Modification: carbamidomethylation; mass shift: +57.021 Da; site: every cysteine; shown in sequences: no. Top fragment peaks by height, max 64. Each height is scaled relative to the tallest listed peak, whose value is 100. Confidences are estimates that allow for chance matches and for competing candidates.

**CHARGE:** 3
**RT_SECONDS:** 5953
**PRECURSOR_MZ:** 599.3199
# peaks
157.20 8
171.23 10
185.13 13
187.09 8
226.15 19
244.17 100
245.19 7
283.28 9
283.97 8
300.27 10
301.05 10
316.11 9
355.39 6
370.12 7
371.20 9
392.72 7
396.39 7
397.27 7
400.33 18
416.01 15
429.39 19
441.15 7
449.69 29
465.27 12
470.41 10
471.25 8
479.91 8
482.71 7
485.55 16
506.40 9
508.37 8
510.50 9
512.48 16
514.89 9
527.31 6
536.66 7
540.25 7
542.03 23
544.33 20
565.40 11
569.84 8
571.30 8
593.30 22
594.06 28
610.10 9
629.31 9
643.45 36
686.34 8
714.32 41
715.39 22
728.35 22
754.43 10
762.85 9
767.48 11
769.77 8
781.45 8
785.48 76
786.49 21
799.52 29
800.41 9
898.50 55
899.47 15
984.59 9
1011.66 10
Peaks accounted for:
244.17 → y2 +PK
544.33 → y5 +QGD
643.45 → y6 +V
714.32 → y7 +A
785.48 → y8 +A
171.23 → b2 +LG
300.27 → b3 +E
429.39 → b4 +E
728.35 → b7 +AVE
799.52 → b8 +A
1011.66 → b10 +VI
506.40 → b10++
542.03 → b11++ +A
226.15 → y2-H2O
527.31 → y5-NH3
767.48 → y8-H2O
781.45 → b8-H2O
449.69 → b9++ or y9++
898.50 → y9 or b9
715.39 → y7 M+1
786.49 → y8 M+1
800.41 → b8 M+1
Plausible peptides:
- LGEEAVEAVIAAVQGDPK (confidence 0.99)
Modified residues: none | Theoretical neutral mass: 1794.9363 Da | Precursor error: +0.8 ppm | Matched intensity: 58% | Cleavages seen: 10 of 17 | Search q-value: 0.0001 | From protein: Phosphoribosyl-ATP pyrophosphatase (hisE, A0A2N9ARZ1) | Protein positions: 50-67 | Taxon: Methylorubrum extorquens | Measured neutral mass: 1794.938 Da | Order not shown by the fragments: L1-G2, A5-E7, V9-I10, Q14-D16, P17-K18

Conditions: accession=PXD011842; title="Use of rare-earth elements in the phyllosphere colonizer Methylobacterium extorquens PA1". The biological material was derived from Methylorubrum extorquens PA1. Recorded for this sample: strain: PA1; material: bacterial cells. The digesting enzyme was trypsin. Spectra were recorded on Orbitrap Fusion using HCD fragmentation. Fragment tolerance: 0.5 m/z.